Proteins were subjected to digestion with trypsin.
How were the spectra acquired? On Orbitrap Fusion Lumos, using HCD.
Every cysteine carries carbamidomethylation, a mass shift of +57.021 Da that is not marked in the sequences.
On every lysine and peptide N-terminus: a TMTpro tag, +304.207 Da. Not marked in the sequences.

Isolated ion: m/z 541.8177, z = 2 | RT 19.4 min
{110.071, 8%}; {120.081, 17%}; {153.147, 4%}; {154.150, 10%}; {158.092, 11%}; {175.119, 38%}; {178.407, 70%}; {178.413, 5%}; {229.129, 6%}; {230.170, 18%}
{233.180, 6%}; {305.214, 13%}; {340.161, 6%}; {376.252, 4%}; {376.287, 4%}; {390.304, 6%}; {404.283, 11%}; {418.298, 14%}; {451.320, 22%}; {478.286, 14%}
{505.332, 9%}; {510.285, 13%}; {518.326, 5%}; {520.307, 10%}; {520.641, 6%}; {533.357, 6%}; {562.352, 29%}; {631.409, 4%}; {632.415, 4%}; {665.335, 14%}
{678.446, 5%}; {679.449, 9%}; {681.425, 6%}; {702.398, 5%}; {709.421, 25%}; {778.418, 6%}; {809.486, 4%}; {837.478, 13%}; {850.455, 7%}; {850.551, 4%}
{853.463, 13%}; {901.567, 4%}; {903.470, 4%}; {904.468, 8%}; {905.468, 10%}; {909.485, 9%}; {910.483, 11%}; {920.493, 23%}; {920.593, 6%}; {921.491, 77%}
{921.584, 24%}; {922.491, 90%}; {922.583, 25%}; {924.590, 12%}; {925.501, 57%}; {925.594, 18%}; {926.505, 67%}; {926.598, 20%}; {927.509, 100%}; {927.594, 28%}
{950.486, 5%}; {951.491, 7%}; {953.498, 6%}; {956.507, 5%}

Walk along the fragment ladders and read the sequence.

For the precursor at m/z 541.8177 in charge state 2+, the neutral mass is 1081.621 Da.

b fragments, read from the N-terminus, starting with one proton (1.007):
b1 418.298: +417.291 = L/I with the terminal +304.21
b2 505.332: +87.034 = S
b3 562.352: +57.020 = G
b4 709.421: +147.069 = F
b5 837.478: +128.057 = Q
Interval from the last b ion to the full peptide (MH+ less H2O): 227.14 = perhaps A + R, or L/I + N, or Q + V (order unknown)

The steps fix LSGFQ[227.14 Da], where a mass stands for residues that they leave open. Each L may be isoleucine.

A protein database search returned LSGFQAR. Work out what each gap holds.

AR accounts for the 227.14 gap (calc. 227.138).
The whole peptide comes to 1081.620 Da, against 1081.621 measured.

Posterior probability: 0.98
Fragment annotation: y1 (175.119), b3 (562.352), b4 (709.421), imm. F (120.081), b1 (418.298), y6 (665.335), b5 (837.478), tag ion (305.214), y1-NH3 (158.092), b2 (505.332), y2-NH3 (229.129), a4 (681.425), a1 (390.304), a5 (809.486)